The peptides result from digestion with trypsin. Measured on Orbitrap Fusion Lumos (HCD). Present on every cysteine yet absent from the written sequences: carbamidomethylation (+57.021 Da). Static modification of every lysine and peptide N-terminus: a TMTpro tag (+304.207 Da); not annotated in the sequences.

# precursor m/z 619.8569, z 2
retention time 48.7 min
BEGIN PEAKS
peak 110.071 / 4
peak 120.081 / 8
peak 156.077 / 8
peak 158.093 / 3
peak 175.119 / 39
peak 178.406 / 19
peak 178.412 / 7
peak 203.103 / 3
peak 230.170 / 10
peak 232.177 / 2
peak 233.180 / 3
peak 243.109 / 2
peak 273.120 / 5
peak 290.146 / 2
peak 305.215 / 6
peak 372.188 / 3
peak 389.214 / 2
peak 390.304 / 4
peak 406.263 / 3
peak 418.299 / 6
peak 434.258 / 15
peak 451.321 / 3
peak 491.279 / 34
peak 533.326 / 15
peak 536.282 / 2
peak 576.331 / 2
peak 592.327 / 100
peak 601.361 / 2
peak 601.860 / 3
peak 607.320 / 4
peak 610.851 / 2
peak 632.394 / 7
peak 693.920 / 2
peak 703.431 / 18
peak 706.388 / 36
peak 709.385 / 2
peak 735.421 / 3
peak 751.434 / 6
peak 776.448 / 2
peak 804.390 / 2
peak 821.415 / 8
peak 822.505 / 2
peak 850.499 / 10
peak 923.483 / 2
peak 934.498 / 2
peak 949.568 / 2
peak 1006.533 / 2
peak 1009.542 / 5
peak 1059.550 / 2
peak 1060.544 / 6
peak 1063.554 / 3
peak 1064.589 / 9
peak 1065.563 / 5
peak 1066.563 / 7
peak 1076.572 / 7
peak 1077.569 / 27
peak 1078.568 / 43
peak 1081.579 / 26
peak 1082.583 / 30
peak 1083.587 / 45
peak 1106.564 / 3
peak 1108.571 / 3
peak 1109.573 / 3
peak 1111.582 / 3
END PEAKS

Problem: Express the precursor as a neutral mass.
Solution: 1237.699 Da = 2 × (m/z − 1.00728).

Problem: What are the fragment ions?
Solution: 175.119 -> y1 +R, 290.146 -> y2 +D, 389.214 -> y3 +V, 536.282 -> y4 +F, 607.320 -> y5 +A, 706.388 -> y6 +V, 821.415 -> y7 +D, 418.299 -> b1 +I, 533.326 -> b2 +D, 632.394 -> b3 +V, 703.431 -> b4 +A, 850.499 -> b5 +F, 949.568 -> b6 +V, 1064.589 -> b7 +D, 158.093 -> y1-NH3, 273.120 -> y2-NH3, 372.188 -> y3-NH3, 804.390 -> y7-NH3, 390.304 -> a1, 822.505 -> a5, 610.851 -> parent-H2O++, 120.081 -> immonium F, 305.215 -> whole tag

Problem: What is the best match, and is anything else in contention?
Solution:
1) IDVAFVDR, probability 0.99